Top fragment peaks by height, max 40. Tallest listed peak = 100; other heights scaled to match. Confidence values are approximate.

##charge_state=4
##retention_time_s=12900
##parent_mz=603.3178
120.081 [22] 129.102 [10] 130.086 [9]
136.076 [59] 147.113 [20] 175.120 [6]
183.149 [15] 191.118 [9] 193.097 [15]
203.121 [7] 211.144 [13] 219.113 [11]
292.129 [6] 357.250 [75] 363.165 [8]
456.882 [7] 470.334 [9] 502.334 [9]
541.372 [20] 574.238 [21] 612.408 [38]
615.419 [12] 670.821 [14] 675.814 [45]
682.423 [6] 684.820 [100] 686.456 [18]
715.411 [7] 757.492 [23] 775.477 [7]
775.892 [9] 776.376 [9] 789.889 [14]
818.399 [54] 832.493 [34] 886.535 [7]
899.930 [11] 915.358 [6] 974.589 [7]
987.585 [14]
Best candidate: C[Carbamidomethyl]AARDPEDRIPSPLGYAAIPIK, probability 0.90
Modified residues: carbamidomethylation on C1 | Calculated mass: 2409.2475 Da | Precursor mass error: -2.2 ppm | Explained intensity: 74% | Organism: Homo sapiens | Neutral mass: 2409.242 Da
Fragment assignments:
147.113,y1
357.250,y3
470.334,y4
541.372,y5
612.408,y6
775.477,y7
832.493,y8
574.238,b5
915.358,b8
684.820,b12++
456.882,b12+++
789.889,b14++
818.399,b15++
899.930,b16++
129.102,y1-H2O
130.086,y1-NH3
675.814,b12-H2O++
183.149,IP-CO internal
211.144,IP internal
292.129,GYA internal
363.165,GYAA internal
136.076,immonium Y

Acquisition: The sample derives from Homo sapiens. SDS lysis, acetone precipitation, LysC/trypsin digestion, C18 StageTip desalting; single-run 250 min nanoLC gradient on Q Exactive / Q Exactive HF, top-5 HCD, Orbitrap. Sample details: material: cell line; strain: PEO1. Protease for the digest: trypsin. Fragmentation by HCD.